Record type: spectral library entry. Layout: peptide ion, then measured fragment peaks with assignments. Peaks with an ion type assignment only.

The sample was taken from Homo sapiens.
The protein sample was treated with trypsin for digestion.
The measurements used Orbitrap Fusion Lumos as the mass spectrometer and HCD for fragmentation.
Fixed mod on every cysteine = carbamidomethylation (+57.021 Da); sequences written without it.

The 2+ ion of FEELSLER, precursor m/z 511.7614
102.055   6 (imm. E)
120.081   80 (imm. F)
173.128   12 (internal LS-CO)
175.119   21 (y1)
183.113   8 (internal LS-H2O)
201.123   8 (internal LS)
249.123   68 (a2)
277.118   43 (b2)
304.162   6 (y2)
406.161   12 (b3)
417.246   7 (y3)
504.278   43 (y4)
617.362   41 (y5)
728.393   11 (y6-H2O)
746.404   100 (y6)
857.436   8 (y7-H2O)
875.447   33 (y7)
Match probability: 0.99